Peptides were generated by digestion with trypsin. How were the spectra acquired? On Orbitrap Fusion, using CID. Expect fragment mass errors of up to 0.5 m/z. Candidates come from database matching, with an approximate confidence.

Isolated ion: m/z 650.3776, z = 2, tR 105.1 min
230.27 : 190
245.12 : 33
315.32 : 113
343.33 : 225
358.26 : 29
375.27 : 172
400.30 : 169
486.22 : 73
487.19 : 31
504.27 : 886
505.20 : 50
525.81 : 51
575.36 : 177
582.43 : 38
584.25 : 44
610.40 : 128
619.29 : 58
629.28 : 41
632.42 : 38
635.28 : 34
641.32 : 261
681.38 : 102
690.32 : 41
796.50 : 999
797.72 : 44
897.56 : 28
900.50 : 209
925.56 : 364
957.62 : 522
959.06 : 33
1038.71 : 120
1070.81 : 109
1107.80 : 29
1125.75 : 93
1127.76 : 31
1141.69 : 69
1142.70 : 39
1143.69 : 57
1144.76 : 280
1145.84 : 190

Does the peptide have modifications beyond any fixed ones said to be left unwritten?
Yep: a TMT 6/10/11-plex tag on the N-terminus.

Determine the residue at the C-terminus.
The residue is arginine (R).

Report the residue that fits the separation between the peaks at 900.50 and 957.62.
A residue mass of 57.02, that of glycine (G), matches the observed gap of 57.12.

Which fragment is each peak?
y3 +LSR = 375.27; y4 +E = 504.27; y5 +D = 619.29; y6 +A = 690.32; y8 +PL = 900.50; y9 +G = 957.62; b1 +(+229.16)-L = 343.33; b2 +G = 400.30; b4 +PL = 610.40; b5 +A = 681.38; b6 +D = 796.50; b7 +E = 925.56; b8 +L = 1038.71; b9 +S = 1125.75; y2-NH3 = 245.12; y3-NH3 = 358.26; y4-H2O = 486.22; b9-H2O = 1107.80; a1 = 315.32; a4 = 582.43; a7 = 897.56; parent-H2O(2+) = 641.32; y4 13C = 505.20

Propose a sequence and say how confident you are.
(+229.16)-LGPLADELSR
Match confidence: 99%

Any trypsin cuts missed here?
It has none.

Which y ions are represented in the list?
y3, y4, y5, y6, y8 and y9.

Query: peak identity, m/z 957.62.
At m/z 957.62: y9, corresponding to the last 9 residues (GPLADELSR), charge 1+.